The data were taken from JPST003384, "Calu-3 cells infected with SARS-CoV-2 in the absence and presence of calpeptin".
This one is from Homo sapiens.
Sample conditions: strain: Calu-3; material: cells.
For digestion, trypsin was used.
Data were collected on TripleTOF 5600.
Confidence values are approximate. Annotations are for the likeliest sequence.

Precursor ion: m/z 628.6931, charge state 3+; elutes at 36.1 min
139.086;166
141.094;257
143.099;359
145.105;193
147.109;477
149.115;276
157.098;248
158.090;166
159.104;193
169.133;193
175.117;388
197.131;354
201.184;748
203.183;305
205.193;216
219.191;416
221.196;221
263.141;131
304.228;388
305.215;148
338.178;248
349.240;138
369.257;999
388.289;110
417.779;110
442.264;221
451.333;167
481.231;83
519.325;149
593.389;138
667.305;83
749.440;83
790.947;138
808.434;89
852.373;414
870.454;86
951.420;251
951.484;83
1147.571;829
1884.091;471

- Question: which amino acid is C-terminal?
  Residue: arginine (R).

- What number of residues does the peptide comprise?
  A total of 11 residues.

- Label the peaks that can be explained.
  369.257 b1²⁺, 1147.571 y10, 852.373 y7, 175.117 y1, 951.420 y8, 158.090 y1-NH3, 790.947 b9²⁺, 417.779 b2²⁺

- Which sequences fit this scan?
  1. [+304.2054]-K[+304.2054]PVVGQC[+45.9877]TIER [confident]

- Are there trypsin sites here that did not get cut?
  It has none.

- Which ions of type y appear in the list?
  y1, y7, y8 and y10.

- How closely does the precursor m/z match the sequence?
  That is an error of -0.4 ppm, since the calculated m/z is 628.6934.

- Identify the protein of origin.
  Myoferlin (MYOF, Q9NZM1), residues 1386 to 1396.